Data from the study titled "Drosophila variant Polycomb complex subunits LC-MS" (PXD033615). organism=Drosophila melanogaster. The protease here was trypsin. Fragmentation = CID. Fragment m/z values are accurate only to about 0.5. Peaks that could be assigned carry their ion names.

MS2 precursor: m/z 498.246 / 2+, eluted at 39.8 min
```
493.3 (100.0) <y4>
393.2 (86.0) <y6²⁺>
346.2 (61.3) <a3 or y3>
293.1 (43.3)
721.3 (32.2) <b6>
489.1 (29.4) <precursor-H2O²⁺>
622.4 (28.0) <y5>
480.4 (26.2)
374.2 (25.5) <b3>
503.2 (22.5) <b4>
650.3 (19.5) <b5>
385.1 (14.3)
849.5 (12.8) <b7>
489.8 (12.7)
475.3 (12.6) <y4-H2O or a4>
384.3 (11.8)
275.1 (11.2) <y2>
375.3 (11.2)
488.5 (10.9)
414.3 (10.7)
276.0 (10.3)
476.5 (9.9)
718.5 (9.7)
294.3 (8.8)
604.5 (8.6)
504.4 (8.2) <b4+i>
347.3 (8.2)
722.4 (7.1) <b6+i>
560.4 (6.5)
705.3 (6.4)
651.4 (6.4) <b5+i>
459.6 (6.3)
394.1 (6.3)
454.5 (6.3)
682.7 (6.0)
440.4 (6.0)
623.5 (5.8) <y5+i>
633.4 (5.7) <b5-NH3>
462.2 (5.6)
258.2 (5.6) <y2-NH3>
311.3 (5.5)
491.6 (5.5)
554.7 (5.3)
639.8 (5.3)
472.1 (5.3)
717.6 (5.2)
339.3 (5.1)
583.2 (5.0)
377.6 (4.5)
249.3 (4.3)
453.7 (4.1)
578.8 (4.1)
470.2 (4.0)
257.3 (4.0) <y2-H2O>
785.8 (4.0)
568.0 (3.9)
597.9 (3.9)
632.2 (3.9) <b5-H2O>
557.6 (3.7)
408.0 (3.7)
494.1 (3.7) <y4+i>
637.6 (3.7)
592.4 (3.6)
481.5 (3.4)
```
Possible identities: {"(pyro)-QVYEFAQK": 0.99}
Mods: cyclisation to pyroglutamate on the N-terminus
Calculated mass: 994.4760 Da
Intensity explained: 59%
Backbone bonds with an ion: 6 of 7
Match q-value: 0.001
Protein: Histone-lysine N-methyltransferase E(z) (E(z), P42124)
Species: Drosophila melanogaster
Order taken from the database: Q1-V2